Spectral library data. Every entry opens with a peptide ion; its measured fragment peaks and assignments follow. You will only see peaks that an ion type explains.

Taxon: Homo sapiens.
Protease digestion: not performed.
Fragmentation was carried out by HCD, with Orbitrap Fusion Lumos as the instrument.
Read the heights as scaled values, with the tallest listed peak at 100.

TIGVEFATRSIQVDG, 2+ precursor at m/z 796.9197
Masse 120.080 Int. 19 "Imm-F"
Masse 129.102 Int. 51 "int. GV-CO"
Masse 157.097 Int. 9 "int. GV"
Masse 187.144 Int. 100 "a(2)+"
Masse 191.066 Int. 5 "y(2)+"
Masse 197.128 Int. 5 "b(2)-H2O+"
Masse 200.139 Int. 5 "int. QV-CO"
Masse 201.123 Int. 4 "int. SI"
Masse 215.102 Int. 12 "int. VD"
Masse 215.139 Int. 36 "b(2)+"
Masse 228.133 Int. 5 "int. QV"
Masse 229.118 Int. 5 "int. VE"
Masse 272.160 Int. 43 "b(3)+"
Masse 343.234 Int. 15 "a(4)+"
Masse 371.228 Int. 5 "b(4)+"
Masse 418.193 Int. 4 "y(4)+"
Masse 482.260 Int. 5 "b(5)-H2O+"
Masse 774.412 Int. 5 "y(7)+"
Masse 875.454 Int. 13 "y(8)+"
Masse 946.497 Int. 23 "y(9)+"
Masse 975.521 Int. 9 "b(9)+"
Masse 1062.556 Int. 11 "b(10)+"
Masse 1093.563 Int. 39 "y(10)+"
Masse 1175.640 Int. 28 "b(11)+"
Masse 1222.607 Int. 62 "y(11)+"
Masse 1303.686 Int. 35 "b(12)+"
Masse 1321.666 Int. 5 "y(12)+"
Masse 1378.692 Int. 79 "y(13)+"
ID confidence: 99%

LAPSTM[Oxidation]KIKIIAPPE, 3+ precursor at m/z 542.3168
Masse 141.102 Int. 3 "int. AP-CO"
Masse 157.133 Int. 46 "a(2)+"
Masse 169.097 Int. 5 "int. AP"
Masse 185.092 Int. 5 "int. PS"
Masse 185.128 Int. 35 "b(2)+"
Masse 195.113 Int. 4 "int. PP"
Masse 227.102 Int. 3 "y(2)-H2O+"
Masse 227.175 Int. 3 "int. II"
Masse 245.113 Int. 67 "y(2)+"
Masse 324.155 Int. 3 "y(3)-H2O+"
Masse 342.165 Int. 100 "y(3)+"
Masse 413.203 Int. 7 "y(4)+"
Masse 480.943 Int. 3 "y(13)+++"
Masse 493.788 Int. 6 "b(9)++"
Masse 550.331 Int. 84 "b(10)++"
Masse 561.269 Int. 4 "int. PSTM[Oxidation]K"
Masse 642.394 Int. 5 "b(12)++"
Masse 672.379 Int. 3 "y(12)++"
Masse 674.355 Int. 5 "int. PSTM[Oxidation]KI"
Masse 688.913 Int. 6 "y(13)-CH4SO++"
Masse 711.906 Int. 3 "y(13)-H2O++"
Masse 720.910 Int. 27 "y(13)++"
Masse 756.426 Int. 6 "y(14)++"
Masse 986.570 Int. 3 "b(9)+"
Masse 1035.656 Int. 12 "b(10)-CH4SO+"
Masse 1081.645 Int. 3 "b(10)-H2O+"
Masse 1099.653 Int. 32 "b(10)+"
ID confidence: 99%